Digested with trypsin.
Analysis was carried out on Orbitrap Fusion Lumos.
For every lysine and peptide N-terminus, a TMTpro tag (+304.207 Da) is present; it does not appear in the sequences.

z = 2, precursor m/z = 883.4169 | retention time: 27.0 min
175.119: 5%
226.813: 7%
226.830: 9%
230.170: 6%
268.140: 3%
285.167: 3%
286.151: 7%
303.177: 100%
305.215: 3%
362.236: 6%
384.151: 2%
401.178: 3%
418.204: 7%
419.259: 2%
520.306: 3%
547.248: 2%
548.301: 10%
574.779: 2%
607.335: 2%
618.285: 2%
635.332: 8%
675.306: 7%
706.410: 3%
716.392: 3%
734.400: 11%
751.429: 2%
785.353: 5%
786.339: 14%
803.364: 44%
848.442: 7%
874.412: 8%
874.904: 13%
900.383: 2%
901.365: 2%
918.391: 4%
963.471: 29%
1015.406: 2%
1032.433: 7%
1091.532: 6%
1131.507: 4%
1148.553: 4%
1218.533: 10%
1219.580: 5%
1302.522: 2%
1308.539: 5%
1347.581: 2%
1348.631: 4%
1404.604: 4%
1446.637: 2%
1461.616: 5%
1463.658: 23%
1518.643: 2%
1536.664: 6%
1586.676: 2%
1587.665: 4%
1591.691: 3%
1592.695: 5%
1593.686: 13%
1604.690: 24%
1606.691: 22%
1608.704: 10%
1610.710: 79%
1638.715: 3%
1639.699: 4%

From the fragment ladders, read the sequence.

The neutral mass of the precursor (m/z 883.4169, 2+) is 1764.819 Da.

Here is the y series, read from the C-terminus and starting from water plus a proton (19.018):
y1 175.119: +156.101 = R
y2 303.177: +128.058 = Q
y3 418.204: +115.027 = D
y4 547.248: +129.044 = E
y5 618.285: +71.037 = A
y6 675.306: +57.021 = G
y7 803.364: +128.058 = Q
y8 918.391: +115.027 = D
y9 1032.433: +114.042 = N
y10 1131.507: +99.074 = V
y11 1218.533: +87.026 = S
y12 1347.581: +129.048 = E
y13 1404.604: +57.023 = G
What remains between the final y ion and the whole peptide (MH+)? 361.22 = G with the terminal +304.21

b ions in order from the N-terminus, measured from a proton (1.007):
b1 362.236: +361.229 = G with the terminal +304.21
b2 419.259: +57.023 = G
b3 548.301: +129.042 = E
b4 635.332: +87.031 = S
b5 734.400: +99.068 = V
b6 848.442: +114.042 = N
b7 963.471: +115.029 = D
b8 1091.532: +128.061 = Q
b9 1148.553: +57.021 = G
b10 1219.580: +71.027 = A
b11 1348.631: +129.051 = E
b12 1463.658: +115.027 = D
Delta (MH+ - H2O - last b): 284.16 = a gap, perhaps Q + R

The sequence assigned to this spectrum is GGESVNDQGAEDQR, and its computed mass is 1764.820 Da.

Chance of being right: 99%
Peak labels: y1 at 175.119; y2-H2O at 285.167; y2-NH3 at 286.151; y2 at 303.177; cleaved tag at 305.215; b1 at 362.236; y3-NH3 at 401.178; y3 at 418.204; b2 at 419.259; a3 at 520.306; y4 at 547.248; b3 at 548.301; a4 at 607.335; y5 at 618.285; b4 at 635.332; y6 at 675.306; a5 at 706.410; b5-H2O at 716.392; b5 at 734.400; y7-H2O at 785.353; y7-NH3 at 786.339; y7 at 803.364; b6 at 848.442; p-H2O++ at 874.412; p-NH3++ at 874.904; y8-H2O at 900.383; y8-NH3 at 901.365; y8 at 918.391; b7 at 963.471; y9-NH3 at 1015.406; y9 at 1032.433; b8 at 1091.532; y10 at 1131.507; b9 at 1148.553; y11 at 1218.533; b10 at 1219.580; y12 at 1347.581; b11 at 1348.631; y13 at 1404.604; b12-NH3 at 1446.637; b12 at 1463.658